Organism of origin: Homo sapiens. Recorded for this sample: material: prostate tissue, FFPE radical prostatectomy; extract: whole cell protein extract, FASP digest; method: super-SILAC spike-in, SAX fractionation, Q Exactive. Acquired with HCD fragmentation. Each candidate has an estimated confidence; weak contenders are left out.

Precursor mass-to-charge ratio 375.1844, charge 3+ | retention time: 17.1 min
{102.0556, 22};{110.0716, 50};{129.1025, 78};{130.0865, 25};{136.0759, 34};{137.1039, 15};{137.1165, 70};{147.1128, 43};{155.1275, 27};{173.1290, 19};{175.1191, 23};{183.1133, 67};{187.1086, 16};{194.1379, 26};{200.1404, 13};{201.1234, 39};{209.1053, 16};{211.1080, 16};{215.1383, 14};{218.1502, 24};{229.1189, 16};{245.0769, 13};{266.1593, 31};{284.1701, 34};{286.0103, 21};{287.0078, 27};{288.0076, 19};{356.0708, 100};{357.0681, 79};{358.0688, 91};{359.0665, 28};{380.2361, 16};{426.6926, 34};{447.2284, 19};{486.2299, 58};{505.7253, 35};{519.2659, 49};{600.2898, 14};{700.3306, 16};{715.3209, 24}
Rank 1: LSAHN(deam)NHMAK, probability 0.90; alternatively LSAHNN(deam)HMAK, probability 0.05
Modifications: deamidation on N5
Chemical formula: C46H74N16O15S
Calculated mass: 1122.5240 Da
Precursor error: +6.5 ppm
Intensity explained: 34%
Bond coverage: 7 of 9
Taxon: Homo sapiens
Measured neutral mass: 1122.531 Da
Residues the ladder does not order: N6-M8
Peaks accounted for for the leading candidate: y(1)-H2O = 129.1025 | b(2)-H2O = 183.1133 | imm(H) = 110.0716 | y(1) = 147.1128 | b(2) = 201.1234 | y(9)++ = 505.7253 | y(7)++ = 426.6926 | y(1)-NH3 = 130.0865 | y(6) = 715.3209 | y(2) = 218.1502 | a(2) = 173.1290 | y(5) = 600.2898 | y(2)-H2O = 200.1404